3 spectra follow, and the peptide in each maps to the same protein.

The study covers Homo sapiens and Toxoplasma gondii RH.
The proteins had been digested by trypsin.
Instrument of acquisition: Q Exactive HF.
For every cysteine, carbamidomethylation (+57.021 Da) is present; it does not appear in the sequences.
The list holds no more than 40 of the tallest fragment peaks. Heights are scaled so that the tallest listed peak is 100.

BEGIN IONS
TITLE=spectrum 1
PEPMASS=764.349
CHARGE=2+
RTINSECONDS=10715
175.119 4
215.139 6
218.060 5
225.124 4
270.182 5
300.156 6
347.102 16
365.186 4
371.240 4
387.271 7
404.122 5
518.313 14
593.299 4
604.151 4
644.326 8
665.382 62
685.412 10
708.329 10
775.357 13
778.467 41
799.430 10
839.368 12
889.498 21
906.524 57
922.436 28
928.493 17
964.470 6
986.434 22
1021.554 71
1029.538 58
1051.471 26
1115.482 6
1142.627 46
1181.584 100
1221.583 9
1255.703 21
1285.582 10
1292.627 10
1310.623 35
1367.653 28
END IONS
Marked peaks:
  175.119 y1 +R
  387.271 y3 +LV
  518.313 y4 +M
  665.382 y5 +F
  778.467 y6 +I
  906.524 y7 +Q
  1021.554 y8 +D
  1181.584 y9 +C
  1310.623 y10 +E
  1367.653 y11 +G
  218.060 b2 +CG
  347.102 b3 +E
  889.498 y7-NH3
  604.151 b5-H2O
  404.122 internal CDQ
Call: CGECDQIFMLVR
Estimated probability: 90%
Apparently also in the isolation window: ELGLEFMDVEAM[Oxidation]K (2+, m/z 764.36): b3 300.156, y3 365.186, y5 593.299, y6 708.329, y7 839.368, y8 986.434, y9 1115.482, y11 1285.582

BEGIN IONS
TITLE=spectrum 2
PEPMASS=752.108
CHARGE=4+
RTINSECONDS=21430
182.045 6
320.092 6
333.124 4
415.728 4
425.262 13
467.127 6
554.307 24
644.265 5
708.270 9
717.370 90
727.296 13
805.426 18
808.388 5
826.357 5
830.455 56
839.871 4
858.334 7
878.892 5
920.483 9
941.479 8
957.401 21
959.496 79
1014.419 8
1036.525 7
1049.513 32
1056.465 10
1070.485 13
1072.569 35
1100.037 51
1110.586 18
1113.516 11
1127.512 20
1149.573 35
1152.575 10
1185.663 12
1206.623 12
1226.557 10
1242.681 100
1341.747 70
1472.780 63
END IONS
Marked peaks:
  425.262 y3 +HLR
  554.307 y4 +E
  717.370 y5 +Y
  830.455 y6 +L
  415.728 y6++
  959.496 y7 +E
  1072.569 y8 +L
  1185.663 y9 +L
  1242.681 y10 +G
  1341.747 y11 +V
  1472.780 y12 +M
  805.426 y13++ +H
  920.483 y15++ +TE
  1049.513 y17++ +EE
  1100.037 y18++ +T
  1149.573 y19++ +V
  320.092 b3 +DM[Oxidation]G
  467.127 b4 +M[Oxidation]
  708.270 b6 +QI
  1226.557 b21++
  941.479 y7-H2O
  333.124 internal GM[Oxidation]Q
Call: DM[Oxidation]GM[Oxidation]QIVTEETEHMVGLLELYEHLR
Estimated probability: 99%

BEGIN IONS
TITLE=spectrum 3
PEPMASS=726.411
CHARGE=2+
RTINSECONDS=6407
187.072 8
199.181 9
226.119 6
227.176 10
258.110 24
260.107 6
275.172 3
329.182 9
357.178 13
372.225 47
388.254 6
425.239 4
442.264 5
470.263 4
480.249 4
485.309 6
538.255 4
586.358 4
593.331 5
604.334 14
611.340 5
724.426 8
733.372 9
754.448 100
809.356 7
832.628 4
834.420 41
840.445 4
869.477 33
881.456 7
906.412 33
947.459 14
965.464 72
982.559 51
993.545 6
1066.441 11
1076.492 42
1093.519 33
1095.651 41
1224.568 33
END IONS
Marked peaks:
  275.172 y2 +QK
  372.225 y3 +P
  485.309 y4 +L
  586.358 y5 +T
  754.448 y7 +PA
  869.477 y8 +D
  982.559 y9 +L
  1095.651 y10 +I
  187.072 b2 +GE
  258.110 b3 +A
  357.178 b4 +V
  470.263 b5 +I
  329.182 a4
  442.264 a5
  226.119 internal PQ
Call: GEAVILDPATLPQK
Estimated probability: 99%
Apparently also in the isolation window: LLMQMTESELQK (2+, m/z 725.87): b2 227.176, y3 388.254, y5 604.334, y6 733.372, y7 834.420, y8 965.464, y9 1093.519, y10 1224.568

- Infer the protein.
  Cytochrome c oxidase, putative (BN1205_039200, B6KPB2, Toxoplasma gondii).

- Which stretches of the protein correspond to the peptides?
  GEAVILDPATLPQK (126-139), DMGMQIVTEETEHMVGLLELYEHLR (147-171), CGECDQIFMLVR (223-234).

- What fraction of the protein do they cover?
  16%, that is 51 of 310 residues.